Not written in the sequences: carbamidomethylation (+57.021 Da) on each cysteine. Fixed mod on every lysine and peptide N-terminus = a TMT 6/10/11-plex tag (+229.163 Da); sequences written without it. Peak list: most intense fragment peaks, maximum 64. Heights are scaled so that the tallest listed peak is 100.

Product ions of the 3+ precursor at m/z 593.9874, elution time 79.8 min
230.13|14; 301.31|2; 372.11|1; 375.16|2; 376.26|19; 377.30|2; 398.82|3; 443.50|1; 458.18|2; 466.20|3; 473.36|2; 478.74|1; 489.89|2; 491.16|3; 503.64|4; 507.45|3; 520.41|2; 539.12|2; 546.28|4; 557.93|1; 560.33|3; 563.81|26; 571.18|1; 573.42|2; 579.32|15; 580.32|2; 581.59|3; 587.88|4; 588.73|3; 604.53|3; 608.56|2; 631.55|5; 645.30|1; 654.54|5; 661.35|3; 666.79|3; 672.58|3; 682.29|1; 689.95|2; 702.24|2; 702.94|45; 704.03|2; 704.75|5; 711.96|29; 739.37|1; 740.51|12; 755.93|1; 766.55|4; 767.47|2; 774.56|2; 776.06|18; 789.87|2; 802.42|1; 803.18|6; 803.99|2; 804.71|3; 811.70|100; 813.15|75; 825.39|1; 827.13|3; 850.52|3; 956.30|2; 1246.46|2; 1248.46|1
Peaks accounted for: none
Leading candidate: unassigned

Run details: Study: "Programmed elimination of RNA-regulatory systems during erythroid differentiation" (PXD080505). The study's record names Homo sapiens and Mus musculus. Sample details: material: sorted blood reticulocytes; method: TMT multiplexed, SPS-MS3 with FAIMS; fraction: BPRP fraction 07. Cleaved with trypsin. Fragmentation type: CID. Fragment m/z values are accurate only to about 0.5.